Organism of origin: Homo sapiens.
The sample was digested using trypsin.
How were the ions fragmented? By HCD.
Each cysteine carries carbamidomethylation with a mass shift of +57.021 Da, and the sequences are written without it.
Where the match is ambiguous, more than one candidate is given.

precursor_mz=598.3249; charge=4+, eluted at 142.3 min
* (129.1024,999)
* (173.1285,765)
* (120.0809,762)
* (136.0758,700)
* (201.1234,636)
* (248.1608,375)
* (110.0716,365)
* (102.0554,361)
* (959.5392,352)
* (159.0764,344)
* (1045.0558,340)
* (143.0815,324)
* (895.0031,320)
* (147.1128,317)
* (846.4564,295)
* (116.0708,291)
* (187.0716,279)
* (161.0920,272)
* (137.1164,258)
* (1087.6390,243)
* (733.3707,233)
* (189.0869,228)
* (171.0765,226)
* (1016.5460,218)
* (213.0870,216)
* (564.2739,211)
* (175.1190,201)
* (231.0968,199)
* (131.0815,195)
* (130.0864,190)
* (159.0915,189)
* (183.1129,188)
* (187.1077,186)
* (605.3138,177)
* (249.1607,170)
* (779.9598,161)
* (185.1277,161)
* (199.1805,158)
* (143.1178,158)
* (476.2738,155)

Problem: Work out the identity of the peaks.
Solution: 102.0554 -> immonium E, 116.0708 -> y2-NH3++, 129.1024 -> y1-H2O, 130.0864 -> y1-NH3, 131.0815 -> internal TG-CO, 147.1128 -> y1, 159.0764 -> internal TG, 161.0920 -> internal ST-CO, 171.0765 -> internal ST-H2O, 173.1285 -> a2, 183.1129 -> b2-H2O, 187.0716 -> internal GE, 189.0869 -> internal ST, 201.1234 -> b2, 213.0870 -> internal ET-H2O, 231.0968 -> internal ET, 248.1608 -> y2, 476.2738 -> y4, 605.3138 -> y5, 733.3707 -> y6, 779.9598 -> y13++, 846.4564 -> y7, 895.0031 -> y15++, 959.5392 -> y8, 1016.5460 -> y18++, 1045.0558 -> y19++, 1087.6390 -> y9

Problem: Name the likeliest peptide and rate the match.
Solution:
* ISTGGGETEETLKKLLQEEVTK, almost certain, 99%